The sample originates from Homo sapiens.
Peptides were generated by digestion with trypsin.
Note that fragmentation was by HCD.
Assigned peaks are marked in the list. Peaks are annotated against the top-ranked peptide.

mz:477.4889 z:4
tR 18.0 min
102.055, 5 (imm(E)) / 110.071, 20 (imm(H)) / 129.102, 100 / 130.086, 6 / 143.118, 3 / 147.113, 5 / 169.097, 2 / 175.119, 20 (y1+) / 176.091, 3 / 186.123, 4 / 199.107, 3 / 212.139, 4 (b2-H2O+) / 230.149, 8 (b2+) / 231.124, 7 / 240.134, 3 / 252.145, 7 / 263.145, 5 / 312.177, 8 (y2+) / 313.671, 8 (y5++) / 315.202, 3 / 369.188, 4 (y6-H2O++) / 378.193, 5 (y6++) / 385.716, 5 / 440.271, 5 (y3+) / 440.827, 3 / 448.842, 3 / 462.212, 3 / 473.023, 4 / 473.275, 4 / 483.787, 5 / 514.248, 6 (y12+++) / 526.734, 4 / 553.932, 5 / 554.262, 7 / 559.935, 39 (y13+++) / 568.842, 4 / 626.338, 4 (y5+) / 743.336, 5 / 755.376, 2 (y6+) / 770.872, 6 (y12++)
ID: TKHLREEEEEGEKHR
How sure: almost certain
Mods: none
Monoisotopic mass: 1905.9293 Da
Error: -1.5 ppm
Share of listed intensity explained: 42%
Cleavages seen: 7 of 14
From protein: Coiled-coil domain-containing protein 12 (CCDC12, Q8WUD4)
Residues: 41-55
Protein's organism: Homo sapiens
Neutral mass: 1905.926 Da